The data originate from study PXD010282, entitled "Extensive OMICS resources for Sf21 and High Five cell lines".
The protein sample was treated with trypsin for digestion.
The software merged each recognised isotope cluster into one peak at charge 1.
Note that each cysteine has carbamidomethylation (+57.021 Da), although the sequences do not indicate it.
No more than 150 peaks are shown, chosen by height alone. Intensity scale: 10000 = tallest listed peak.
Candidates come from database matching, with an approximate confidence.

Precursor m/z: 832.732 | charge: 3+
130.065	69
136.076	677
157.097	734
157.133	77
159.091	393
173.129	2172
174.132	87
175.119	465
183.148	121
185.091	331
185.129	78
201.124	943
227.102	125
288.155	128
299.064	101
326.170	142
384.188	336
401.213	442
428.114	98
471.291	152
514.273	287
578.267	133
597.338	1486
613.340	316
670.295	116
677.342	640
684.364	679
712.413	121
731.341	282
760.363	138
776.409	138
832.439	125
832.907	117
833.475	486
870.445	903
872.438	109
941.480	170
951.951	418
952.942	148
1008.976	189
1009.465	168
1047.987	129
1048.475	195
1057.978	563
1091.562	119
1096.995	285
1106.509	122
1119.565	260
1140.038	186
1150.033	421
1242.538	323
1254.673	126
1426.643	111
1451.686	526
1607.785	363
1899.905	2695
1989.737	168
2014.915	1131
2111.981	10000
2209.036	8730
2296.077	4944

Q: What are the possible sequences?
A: SISPPDYERPYSYAWSPVPER - 99%

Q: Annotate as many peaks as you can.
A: 136.076 -> Imm-Y, 157.097 -> internal SP-28, 159.091 -> Imm-W, 173.129 -> a2, 174.132 -> a2+i, 175.119 -> y1, 185.091 -> internal SP, 201.124 -> b2, 227.102 -> internal PE, 288.155 -> b3, 326.170 -> internal VPE, 384.188 -> y3-17, 401.213 -> y3, 597.338 -> y5, 684.364 -> y6, 760.363 -> b7, 870.445 -> y7, 941.480 -> y8, 1047.987 -> y17-17(2+), 1048.475 -> b18(2+), 1140.038 -> y19-17(2+), 1451.686 -> y12, 1607.785 -> y13, 1899.905 -> y15, 2014.915 -> y16, 2111.981 -> y17, 2209.036 -> y18, 2296.077 -> y19

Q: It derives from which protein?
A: RNA-binding protein spenito (LOC113504866, A0A7E5WR89, Trichoplusia ni), residues 182 to 202.

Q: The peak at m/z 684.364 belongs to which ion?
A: m/z 684.364 represents y6, namely the last 6 residues (SPVPER), charge 1+.